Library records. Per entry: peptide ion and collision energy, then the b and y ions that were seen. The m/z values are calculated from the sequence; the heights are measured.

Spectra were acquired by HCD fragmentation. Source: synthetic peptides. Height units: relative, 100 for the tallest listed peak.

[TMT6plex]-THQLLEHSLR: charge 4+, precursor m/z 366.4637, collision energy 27
175.119;19 <y(1)>
188.121;1 <y(3)^2+>
234.642;24 <b(2)^2+>
256.651;27 <y(4)^2+>
288.203;18 <y(2)>
298.671;69 <b(3)^2+>
321.172;9 <y(5)^2+>
331.218;23 <b(1)>
332.526;1 <y(8)^3+>
355.213;59 <b(4)^2+>
363.540;13 <b(7)^3+>
375.235;100 <y(3)>
377.714;28 <y(6)^2+>
378.212;14 <y(9)^3+>
392.551;2 <b(8)^3+>
411.755;19 <b(5)^2+>
430.245;2 <b(9)^3+>
434.256;23 <y(7)^2+>
468.277;49 <b(2)>
476.277;23 <b(6)^2+>
498.285;5 <y(8)^2+>
512.294;24 <y(4)>
544.806;1 <b(7)^2+>
596.335;6 <b(3)>
641.337;16 <y(5)>
709.419;2 <b(4)>
754.421;10 <y(6)>
822.503;1 <b(5)>
951.546;1 <b(6)>

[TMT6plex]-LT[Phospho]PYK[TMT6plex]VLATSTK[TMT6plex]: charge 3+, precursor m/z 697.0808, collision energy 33
343.254;7 <b(1)>
376.276;6 <y(1)>
477.323;3 <y(2)>
524.268;20 <b(2)>
564.355;5 <y(3)>
571.325;5 <b(5)^2+>
620.859;7 <b(6)^2+>
653.429;4 <y(8)^2+>
665.403;10 <y(4)>
677.401;7 <b(7)^2+>
712.920;6 <b(8)^2+>
734.961;1 <y(9)^2+>
736.440;8 <y(5)>
783.487;100 <y(10)^2+>
849.524;4 <y(6)>
948.593;3 <y(7)>

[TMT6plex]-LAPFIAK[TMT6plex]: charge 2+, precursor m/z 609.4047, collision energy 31
343.254;54 <b(1)>
376.276;15 <y(1)>
402.763;3 <y(5)^2+>
414.291;100 <b(2)>
438.281;4 <y(6)^2+>
447.313;22 <y(2)>
511.344;2 <b(3)>
560.397;11 <y(3)>
658.413;7 <b(4)>
707.465;6 <y(4)>
771.497;10 <b(5)>
804.518;95 <y(5)>
842.534;7 <b(6)>
875.555;38 <y(6)>

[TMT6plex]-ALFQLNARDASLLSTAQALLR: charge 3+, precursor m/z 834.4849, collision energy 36
175.119;100 <y(1)>
288.203;11 <y(2)>
301.207;61 <b(1)>
401.287;8 <y(3)>
414.291;50 <b(2)>
472.324;13 <y(4)>
561.360;39 <b(3)>
572.345;32 <b(8)^2+>
600.383;13 <y(5)>
629.859;74 <b(9)^2+>
665.377;18 <b(10)^2+>
671.420;24 <y(6)>
689.418;66 <b(4)>
708.893;34 <b(11)^2+>
757.936;8 <y(14)^2+>
765.435;74 <b(12)^2+>
772.468;32 <y(7)>
793.455;13 <y(15)^2+>
802.502;39 <b(5)>
821.978;61 <b(13)^2+>
850.476;13 <y(16)^2+>
859.500;84 <y(8)>
865.494;34 <b(14)^2+>
907.018;47 <y(17)^2+>
916.017;29 <b(15)^2+>
916.545;45 <b(6)>
951.536;45 <b(16)^2+>
971.047;29 <y(18)^2+>
972.584;71 <y(9)>
987.582;18 <b(7)>
1015.565;66 <b(17)^2+>
1044.582;61 <y(19)^2+>
1051.084;68 <b(18)^2+>
1085.668;29 <y(10)>
1101.124;71 <y(20)^2+>
1107.626;34 <b(19)^2+>
1164.168;39 <b(20)^2+>
1243.737;58 <y(12)>
1358.764;37 <y(13)>
1529.864;3 <b(12)>

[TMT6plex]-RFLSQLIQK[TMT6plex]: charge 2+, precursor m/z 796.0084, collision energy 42
376.276;100 <y(1)>
386.271;54 <b(1)>
431.261;13 <b(5)^2+>
487.803;5 <b(6)^2+>
504.334;58 <y(2)>
533.340;9 <b(2)>
617.418;31 <y(3)>
646.424;5 <b(3)>
730.502;14 <y(4)>
733.456;19 <b(4)>
858.561;4 <y(5)>
861.514;18 <b(5)>
945.593;13 <y(6)>
974.598;17 <b(6)>
1058.677;4 <y(7)>
1087.682;11 <b(7)>
1205.745;6 <y(8)>
1215.741;10 <b(8)>

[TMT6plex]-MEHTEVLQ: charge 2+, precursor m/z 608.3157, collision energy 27
147.076;14 <y(1)>
260.160;20 <y(2)>
359.229;2 <y(3)>
364.684;3 <b(4)^2+>
429.205;43 <b(5)^2+>
478.739;100 <b(6)^2+>
535.281;42 <b(7)^2+>
627.312;5 <b(3)>
728.360;2 <b(4)>
857.402;10 <b(5)>
956.471;18 <b(6)>
1069.555;7 <b(7)>

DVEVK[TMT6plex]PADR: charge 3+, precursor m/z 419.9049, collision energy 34
175.119;29 <y(1)>
215.103;7 <b(2)>
229.622;15 <y(4)^2+>
290.146;3 <y(2)>
361.183;11 <y(3)>
408.250;8 <y(5)^2+>
457.785;7 <y(6)^2+>
458.236;100 <y(4)>
522.306;18 <y(7)^2+>
800.472;3 <b(5)>

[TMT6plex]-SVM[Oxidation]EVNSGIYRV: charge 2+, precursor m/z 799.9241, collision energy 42
274.187;10 <y(2)>
317.202;100 <b(1)>
416.271;46 <b(2)>
437.251;8 <y(3)>
563.306;7 <b(3)>
607.356;17 <y(5)>
692.349;18 <b(4)>
694.388;14 <y(6)>
808.431;22 <y(7)>
905.460;7 <b(6)>
907.500;27 <y(8)>
1036.542;13 <y(9)>
1049.513;6 <b(8)>
1282.646;8 <y(11)>

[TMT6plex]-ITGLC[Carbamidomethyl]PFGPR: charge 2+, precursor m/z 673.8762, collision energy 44
175.119;25 <y(1)>
272.172;24 <y(2)>
329.193;24 <y(3)>
343.254;70 <b(1)>
444.302;28 <b(2)>
476.262;5 <y(4)>
501.323;75 <b(3)>
573.314;44 <y(5)>
614.407;100 <b(4)>
733.345;15 <y(6)>
774.438;80 <b(5)>
846.429;6 <y(7)>
871.491;2 <b(6)>
903.451;29 <y(8)>
1004.498;67 <y(9)>
1018.559;8 <b(7)>
1075.581;6 <b(8)>

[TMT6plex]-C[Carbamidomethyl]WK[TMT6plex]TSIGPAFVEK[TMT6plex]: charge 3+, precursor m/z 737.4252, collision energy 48
376.276;92 <y(1)>
390.201;100 <b(1)>
467.273;25 <b(3)^2+>
505.318;55 <y(2)>
517.797;22 <b(4)^2+>
561.312;49 <b(5)^2+>
576.280;24 <b(2)>
604.387;36 <y(3)>
617.855;10 <b(6)^2+>
646.365;28 <b(7)^2+>
694.892;3 <b(8)^2+>
730.410;5 <b(9)^2+>
751.455;15 <y(4)>
822.492;7 <y(5)>
919.545;5 <y(6)>
933.538;9 <b(3)>
976.567;8 <y(7)>
1034.586;5 <b(4)>
1121.618;5 <b(5)>

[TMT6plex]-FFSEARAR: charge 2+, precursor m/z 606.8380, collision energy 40
175.119;100 <y(1)>
246.156;40 <y(2)>
377.239;63 <b(1)>
402.257;6 <y(3)>
473.294;25 <y(4)>
484.264;32 <b(6)^2+>
519.782;7 <b(7)^2+>
524.307;49 <b(2)>
611.339;36 <b(3)>
689.369;9 <y(6)>
740.382;92 <b(4)>
811.419;38 <b(5)>
836.437;22 <y(7)>
967.520;15 <b(6)>

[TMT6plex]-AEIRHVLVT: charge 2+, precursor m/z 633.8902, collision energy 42
110.071;100 <H immonium>
120.066;12 <y(1)>
301.207;19 <b(1)>
350.221;42 <b(4)^2+>
418.751;28 <b(5)^2+>
430.250;41 <b(2)>
468.285;46 <b(6)^2+>
524.827;38 <b(7)^2+>
543.334;21 <b(3)>
574.361;10 <b(8)^2+>
699.435;14 <b(4)>
837.531;22 <y(7)>
1048.646;13 <b(7)>